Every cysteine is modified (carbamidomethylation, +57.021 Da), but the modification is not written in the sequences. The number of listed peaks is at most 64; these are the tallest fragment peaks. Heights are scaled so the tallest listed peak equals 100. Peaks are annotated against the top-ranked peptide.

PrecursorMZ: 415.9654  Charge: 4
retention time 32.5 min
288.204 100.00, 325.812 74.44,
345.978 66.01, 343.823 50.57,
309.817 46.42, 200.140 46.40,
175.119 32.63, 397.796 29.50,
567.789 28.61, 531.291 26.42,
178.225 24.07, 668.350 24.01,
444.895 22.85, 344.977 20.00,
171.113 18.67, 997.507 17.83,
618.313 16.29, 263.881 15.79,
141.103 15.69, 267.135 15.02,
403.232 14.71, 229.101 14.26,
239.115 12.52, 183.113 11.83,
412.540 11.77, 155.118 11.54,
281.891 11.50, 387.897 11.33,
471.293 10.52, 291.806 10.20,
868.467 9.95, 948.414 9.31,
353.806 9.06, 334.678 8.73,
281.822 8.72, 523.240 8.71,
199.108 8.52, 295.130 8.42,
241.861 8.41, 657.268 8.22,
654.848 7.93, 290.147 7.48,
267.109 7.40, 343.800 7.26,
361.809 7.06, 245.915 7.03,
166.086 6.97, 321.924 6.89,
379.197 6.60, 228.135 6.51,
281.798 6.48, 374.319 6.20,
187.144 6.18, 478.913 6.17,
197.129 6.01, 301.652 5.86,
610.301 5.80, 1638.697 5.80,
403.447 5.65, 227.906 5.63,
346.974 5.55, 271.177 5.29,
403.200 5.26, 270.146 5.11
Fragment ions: 175.119 is y1, 288.204 is y2, 403.232 is y3, 531.291 is y4, 668.350 is y5, 334.678 is y5++, 868.467 is y7, 997.507 is y8, 567.789 is y9++, 618.313 is y10++, 412.540 is y10+++, 444.895 is y11+++, 228.135 is b2, 271.177 is y2-NH3, 200.140 is a2
Suggested sequence: NITPTHESIHQDIR [very high, 99%]
Mods: none | Precursor error: -0.2 ppm | Bond coverage: 11 of 13 | From protein: P-type sodium-transporting ATPase4 (PBANKA_0610400, A0A509AJJ3) | Protein positions: 1326-1339 | Species: Plasmodium berghei | Observed mass: 1659.832 Da

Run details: Derived from Plasmodium berghei ANKA. Sample details: strain: ANKA. Cleavage enzyme: trypsin. For these measurements the instrument was Orbitrap Fusion Lumos.